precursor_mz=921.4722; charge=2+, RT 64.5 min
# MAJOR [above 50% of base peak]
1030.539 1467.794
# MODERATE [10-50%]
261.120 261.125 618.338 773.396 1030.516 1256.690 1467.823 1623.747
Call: M(ox)LNPNIIGAEHYNIAR
Chance of being right: 0.90
Molecular formula: C80H128N24O24S | Error: +2.4 ppm | Backbone bonds with an ion: 5 of 15 | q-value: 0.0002 | Species: Chlamydomonas reinhardtii | Residues whose order the peaks leave open: M1-L2, P4-N5, G8-E10, H11-R16
Labelled peaks:
* 261.125 = b2
* 773.396 = y6
* 1030.516 = y9
* 1256.690 = y11
* 1467.794 = y13

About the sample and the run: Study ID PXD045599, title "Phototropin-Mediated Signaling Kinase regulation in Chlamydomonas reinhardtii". Origin (species): Chlamydomonas reinhardtii. The digesting enzyme was trypsin. The data come from TripleTOF 5600.